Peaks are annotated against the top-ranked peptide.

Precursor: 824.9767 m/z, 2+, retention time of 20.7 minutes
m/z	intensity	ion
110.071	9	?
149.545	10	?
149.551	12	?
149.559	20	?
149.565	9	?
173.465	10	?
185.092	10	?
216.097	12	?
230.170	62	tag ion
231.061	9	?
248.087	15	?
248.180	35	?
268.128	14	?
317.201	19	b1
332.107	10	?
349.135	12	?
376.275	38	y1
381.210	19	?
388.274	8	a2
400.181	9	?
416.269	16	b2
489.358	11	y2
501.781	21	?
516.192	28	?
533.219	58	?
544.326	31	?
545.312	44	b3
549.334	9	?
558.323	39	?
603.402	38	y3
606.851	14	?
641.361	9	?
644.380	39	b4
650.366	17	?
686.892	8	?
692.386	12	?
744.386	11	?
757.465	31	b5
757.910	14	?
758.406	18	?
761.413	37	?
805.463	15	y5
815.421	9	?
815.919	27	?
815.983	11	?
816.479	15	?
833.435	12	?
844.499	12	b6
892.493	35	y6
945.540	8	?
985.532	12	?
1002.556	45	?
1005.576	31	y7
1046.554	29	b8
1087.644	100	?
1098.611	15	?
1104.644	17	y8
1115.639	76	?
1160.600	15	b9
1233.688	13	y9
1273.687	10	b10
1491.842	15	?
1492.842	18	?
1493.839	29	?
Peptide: [TMT6plex]-SVEVLSSDNIK[TMT6plex] - secure
Mods: a TMT 6/10/11-plex tag on the N-terminus and a TMT 6/10/11-plex tag on K11
Formula: C66[13C]8H127N15[15N]2O24
Precursor error: -3.7 ppm
Explained intensity: 34%
Cleavages seen: 9 of 10
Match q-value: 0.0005
Protein match: Putative TATA binding protein interacting protein (CTHT_0027780, G0S784)
Protein positions: 244-254
Precursor neutral mass: 1647.939 Da
Residues the ladder does not order: S7-D8

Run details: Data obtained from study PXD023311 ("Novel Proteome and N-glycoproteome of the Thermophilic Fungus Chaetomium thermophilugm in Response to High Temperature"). Taxonomy: Thermochaetoides thermophila. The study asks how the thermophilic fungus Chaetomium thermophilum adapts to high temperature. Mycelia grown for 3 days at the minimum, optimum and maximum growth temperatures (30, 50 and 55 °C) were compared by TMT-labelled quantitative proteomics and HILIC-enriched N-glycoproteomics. The sample: strain: CGMCC 3.17990; material: mycelium; medium: CCM medium; time: 3 days growth; temperature: 30, 50 and 55 °C mixed in one TMT set; fraction: 16. Enzyme used for proteolysis: trypsin. Setup: Q Exactive Plus, HCD.